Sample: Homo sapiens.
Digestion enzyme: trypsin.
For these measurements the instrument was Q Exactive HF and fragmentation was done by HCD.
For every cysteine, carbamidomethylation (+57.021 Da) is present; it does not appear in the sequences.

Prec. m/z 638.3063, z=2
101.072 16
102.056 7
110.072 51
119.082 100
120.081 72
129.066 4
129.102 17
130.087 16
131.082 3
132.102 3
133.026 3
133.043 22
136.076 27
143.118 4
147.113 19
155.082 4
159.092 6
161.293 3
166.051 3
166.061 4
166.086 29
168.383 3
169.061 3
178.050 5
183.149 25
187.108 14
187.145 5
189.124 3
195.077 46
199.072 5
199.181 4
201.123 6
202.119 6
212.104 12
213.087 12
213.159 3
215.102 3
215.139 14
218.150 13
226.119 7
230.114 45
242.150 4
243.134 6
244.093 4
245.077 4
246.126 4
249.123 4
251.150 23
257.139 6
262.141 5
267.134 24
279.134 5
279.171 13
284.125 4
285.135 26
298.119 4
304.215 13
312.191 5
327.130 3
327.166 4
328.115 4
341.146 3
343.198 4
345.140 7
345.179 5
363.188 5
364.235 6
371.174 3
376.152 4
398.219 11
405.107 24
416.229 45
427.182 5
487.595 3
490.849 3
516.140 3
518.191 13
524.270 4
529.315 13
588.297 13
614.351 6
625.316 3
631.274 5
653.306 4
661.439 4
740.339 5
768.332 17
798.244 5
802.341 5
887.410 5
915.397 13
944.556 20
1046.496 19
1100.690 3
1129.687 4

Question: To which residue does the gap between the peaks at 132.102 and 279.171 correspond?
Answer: The gap comes to 147.069. The residue that fits is phenylalanine (F), residue mass 147.068.

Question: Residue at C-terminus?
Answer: L/I, that is, leucine or isoleucine.

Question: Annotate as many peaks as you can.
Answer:
132.102 → y1 +L
279.171 → y2 +F
416.229 → y3 +H
529.315 → y4 +L
1046.496 → y8
230.114 → b2 +TQ
345.140 → b3 +D
398.219 → y3-H2O
212.104 → b2-H2O
213.087 → b2-NH3
327.130 → b3-H2O
328.115 → b3-NH3
202.119 → a2
364.235 → internal-ILH
405.107 → internal-DEC
518.191 → internal-DECI
101.072 → immonium Q
102.056 → immonium E
110.072 → immonium H
120.081 → immonium F
133.043 → immonium C(cam)

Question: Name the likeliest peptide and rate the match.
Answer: TQDECILHFL 0.99

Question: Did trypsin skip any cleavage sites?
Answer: None.

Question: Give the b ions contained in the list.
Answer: b2 and b3.